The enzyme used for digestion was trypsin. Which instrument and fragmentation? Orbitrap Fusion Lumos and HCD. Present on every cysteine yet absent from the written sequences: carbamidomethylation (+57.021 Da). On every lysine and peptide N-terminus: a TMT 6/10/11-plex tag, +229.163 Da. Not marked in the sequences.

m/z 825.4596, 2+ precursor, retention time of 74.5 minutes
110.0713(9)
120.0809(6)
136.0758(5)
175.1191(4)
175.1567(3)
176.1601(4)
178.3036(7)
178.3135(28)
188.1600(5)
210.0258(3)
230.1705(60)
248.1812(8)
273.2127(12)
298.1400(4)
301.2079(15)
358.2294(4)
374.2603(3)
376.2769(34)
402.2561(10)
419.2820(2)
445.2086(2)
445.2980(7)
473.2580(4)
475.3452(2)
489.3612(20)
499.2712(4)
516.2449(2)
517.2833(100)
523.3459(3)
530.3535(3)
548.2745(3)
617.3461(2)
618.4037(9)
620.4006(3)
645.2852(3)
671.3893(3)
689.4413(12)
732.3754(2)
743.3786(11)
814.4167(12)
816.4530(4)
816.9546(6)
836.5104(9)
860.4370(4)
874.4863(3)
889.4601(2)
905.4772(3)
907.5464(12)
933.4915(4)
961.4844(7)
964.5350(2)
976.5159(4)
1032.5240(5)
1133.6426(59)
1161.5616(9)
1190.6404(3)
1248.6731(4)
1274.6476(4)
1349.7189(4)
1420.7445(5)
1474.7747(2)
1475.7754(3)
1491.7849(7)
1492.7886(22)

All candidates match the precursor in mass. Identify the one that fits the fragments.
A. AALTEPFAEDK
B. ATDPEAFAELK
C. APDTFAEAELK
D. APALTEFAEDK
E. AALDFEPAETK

B.

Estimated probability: 99%
Peaks accounted for: b3 (517.2833); tag ion (230.1705); y8 (1133.6426); y1 (376.2769); y2 (489.3612); b1 (301.2079); a1 (273.2127); y6 (907.5464); y4 (689.4413); b6 (814.4167); b5 (743.3786); b2 (402.2561); y3 (618.4037); b9 (1161.5616); y5 (836.5104); b7 (961.4844); precursor-17^2+ (816.9546); imm. F (120.0809); b8 (1032.5240); a7 (933.4915); internal PEA (298.1400); precursor-18^2+ (816.4530); b3-18 (499.2712); y10 (1349.7189); y9 (1248.6731); b10 (1274.6476); a2 (374.2603); internal PEAFAE (645.2852); internal PEAFA (516.2449); internal PEAF (445.2086)